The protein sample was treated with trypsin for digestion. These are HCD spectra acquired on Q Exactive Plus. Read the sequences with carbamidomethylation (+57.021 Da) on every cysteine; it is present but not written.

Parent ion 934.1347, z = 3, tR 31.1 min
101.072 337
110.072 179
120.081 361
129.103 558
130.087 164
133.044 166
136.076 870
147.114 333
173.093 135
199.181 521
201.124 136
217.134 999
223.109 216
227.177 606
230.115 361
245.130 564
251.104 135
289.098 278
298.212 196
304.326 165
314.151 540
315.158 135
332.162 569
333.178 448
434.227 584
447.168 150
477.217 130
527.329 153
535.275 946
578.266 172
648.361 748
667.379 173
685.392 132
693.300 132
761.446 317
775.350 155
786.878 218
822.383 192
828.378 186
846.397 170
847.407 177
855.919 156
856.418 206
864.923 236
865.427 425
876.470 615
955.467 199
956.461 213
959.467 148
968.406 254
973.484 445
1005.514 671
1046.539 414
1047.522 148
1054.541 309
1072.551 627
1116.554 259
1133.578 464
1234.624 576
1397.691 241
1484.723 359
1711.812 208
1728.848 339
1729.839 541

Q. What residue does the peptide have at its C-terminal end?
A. Lysine, written K.

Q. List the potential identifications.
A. ILATQGTCQVPFSYTQEDILTTGEK
Match confidence: 99%

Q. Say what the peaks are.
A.
ion	m/z
immonium Q	101.072
immonium F	120.081
y1-18	129.103
y1-17	130.087
immonium C(cam)	133.044
immonium Y	136.076
y1	147.114
internal AT	173.093
a2	199.181
internal PF-28	217.134
internal SY-28	223.109
b2	227.177
internal TQ	230.115
internal PF	245.130
internal SY	251.104
internal CQ	289.098
b3	298.212
internal PFS-18	314.151
internal PFS-18 13C	315.158
internal PFS	332.162
y3	333.178
y4	434.227
internal QGTC	447.168
y5	535.275
y6	648.361
b7-18	667.379
b7	685.392
y7	761.446
y15-18(2+)	855.919
y15-17(2+)	856.418
y15(2+)	864.923
y15(2+) 13C	865.427
y8	876.470
b9-18	955.467
b9-17	956.461
b9	973.484
y9	1005.514
b10-18	1054.541
b10	1072.551
y10-17	1116.554
y10	1133.578
y11	1234.624
y12	1397.691
y13	1484.723
y15-17	1711.812
y15	1728.848
y15 13C	1729.839

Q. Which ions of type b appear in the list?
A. b2, b3, b7, b9 and b10.

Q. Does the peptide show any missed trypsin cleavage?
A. Count: 0.

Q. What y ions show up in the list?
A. y1, y3, y4, y5, y6, y7, y8, y9, y10, y11, y12, y13 and y15.